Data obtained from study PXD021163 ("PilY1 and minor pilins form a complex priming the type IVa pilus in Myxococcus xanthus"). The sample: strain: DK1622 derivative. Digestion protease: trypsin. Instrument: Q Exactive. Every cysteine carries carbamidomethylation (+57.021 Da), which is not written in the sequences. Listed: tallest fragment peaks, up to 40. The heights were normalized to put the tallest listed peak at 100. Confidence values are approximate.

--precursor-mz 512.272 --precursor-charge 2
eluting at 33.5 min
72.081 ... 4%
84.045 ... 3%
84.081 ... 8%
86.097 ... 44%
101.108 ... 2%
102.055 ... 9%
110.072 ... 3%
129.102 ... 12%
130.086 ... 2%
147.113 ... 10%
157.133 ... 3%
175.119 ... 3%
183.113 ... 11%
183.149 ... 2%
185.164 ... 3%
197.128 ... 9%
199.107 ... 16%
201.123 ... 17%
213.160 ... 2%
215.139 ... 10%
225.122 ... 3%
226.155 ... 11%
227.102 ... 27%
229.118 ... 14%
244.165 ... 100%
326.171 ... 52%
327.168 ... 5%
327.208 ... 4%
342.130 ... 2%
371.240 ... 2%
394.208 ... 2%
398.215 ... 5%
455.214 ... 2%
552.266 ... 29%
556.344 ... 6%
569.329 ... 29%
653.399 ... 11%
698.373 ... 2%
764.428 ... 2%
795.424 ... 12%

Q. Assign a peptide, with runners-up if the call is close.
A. LDPEPLDPK
Estimated probability: 99%
Other possibilities: none in contention

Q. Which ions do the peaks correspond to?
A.
immonium E-H2O	84.045
immonium K-NH3	84.081
immonium L/I	86.097
immonium K	101.108
immonium E	102.055
y1-H2O	129.102
y1-NH3	130.086
y1	147.113
int. PE-CO	199.107
a2	201.123
y2-H2O	226.155
int. PE	227.102
b2	229.118
y2	244.165
b3	326.171
int. DPE	342.130
y7++	398.215
b4	455.214
b5	552.266
y5	569.329
y6	698.373
y7	795.424

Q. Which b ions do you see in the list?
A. b2, b3, b4 and b5.

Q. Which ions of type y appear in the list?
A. y1, y2, y5, y6 and y7.

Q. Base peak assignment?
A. Ion y2 is the peak at m/z 244.165: the last 2 residues (PK), charge 1+.

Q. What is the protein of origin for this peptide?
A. OB-fold nucleic acid binding domain protein (MXAN_2808, Q1D8J8), residues 94 to 102.